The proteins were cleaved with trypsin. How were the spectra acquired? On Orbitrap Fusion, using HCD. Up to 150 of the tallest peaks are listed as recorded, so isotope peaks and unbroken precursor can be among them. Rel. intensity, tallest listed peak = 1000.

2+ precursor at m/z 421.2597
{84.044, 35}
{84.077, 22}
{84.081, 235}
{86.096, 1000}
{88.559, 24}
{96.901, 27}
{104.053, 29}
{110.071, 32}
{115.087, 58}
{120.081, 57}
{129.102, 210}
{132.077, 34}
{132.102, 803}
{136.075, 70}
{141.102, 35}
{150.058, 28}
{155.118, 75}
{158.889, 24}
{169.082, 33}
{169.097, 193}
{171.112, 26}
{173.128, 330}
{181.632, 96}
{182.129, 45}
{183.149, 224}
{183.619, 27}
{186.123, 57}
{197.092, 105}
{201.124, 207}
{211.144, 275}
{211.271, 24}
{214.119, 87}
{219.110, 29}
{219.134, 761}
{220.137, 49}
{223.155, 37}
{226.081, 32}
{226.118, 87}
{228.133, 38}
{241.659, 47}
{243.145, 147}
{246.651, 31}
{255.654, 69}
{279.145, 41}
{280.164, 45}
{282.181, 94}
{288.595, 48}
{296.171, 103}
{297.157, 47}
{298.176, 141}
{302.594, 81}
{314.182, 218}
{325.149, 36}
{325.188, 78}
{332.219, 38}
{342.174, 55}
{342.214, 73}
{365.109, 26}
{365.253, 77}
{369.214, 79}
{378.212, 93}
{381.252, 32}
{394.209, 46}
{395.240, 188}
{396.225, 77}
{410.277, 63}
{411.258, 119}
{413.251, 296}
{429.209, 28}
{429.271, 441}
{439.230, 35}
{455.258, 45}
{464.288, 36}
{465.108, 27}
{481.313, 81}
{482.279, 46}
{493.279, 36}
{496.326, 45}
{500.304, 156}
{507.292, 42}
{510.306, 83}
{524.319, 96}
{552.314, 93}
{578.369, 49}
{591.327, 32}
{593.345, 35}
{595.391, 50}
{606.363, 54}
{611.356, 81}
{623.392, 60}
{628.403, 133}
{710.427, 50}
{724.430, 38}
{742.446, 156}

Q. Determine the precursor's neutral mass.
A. 840.505 Da, the result of (m/z minus 1.00728) times 2.

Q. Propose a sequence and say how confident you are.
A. VNKAPLSL - confident, 99%

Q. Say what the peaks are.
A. 132.102 [y1], 219.134 [y2], 332.219 [y3], 429.271 [y4], 500.304 [y5], 628.403 [y6], 742.446 [y7], 214.119 [b2], 342.214 [b3], 413.251 [b4], 510.306 [b5], 255.654 [b5^2+], 623.392 [b6], 710.427 [b7], 201.124 [y2-H2O], 411.258 [y4-H2O], 724.430 [y7-H2O], 197.092 [b2-NH3], 325.188 [b3-NH3], 395.240 [b4-H2O], 396.225 [b4-NH3], 493.279 [b5-NH3], 246.651 [b5-H2O^2+], 606.363 [b6-NH3], 186.123 [a2], 595.391 [a6], 141.102 [int(AP-CO)], 169.097 [int(AP)], 183.149 [int(PL-CO)], 211.144 [int(PL)], 243.145 [int(NK)], 280.164 [int(PLS-H2O)], 282.181 [int(APL)], 298.176 [int(PLS)], 314.182 [int(NKA)], 369.214 [int(APLS)], 410.277 [int(KAPL)], 84.081 [imm K-NH3], 86.096 [imm L/I], 220.137 [y2 M+1]

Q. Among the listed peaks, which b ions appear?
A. b2, b3, b4, b5, b6 and b7.

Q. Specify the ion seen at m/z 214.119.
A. mz=214.119; ion=b2; description=the first 2 residues (VN), charge 1+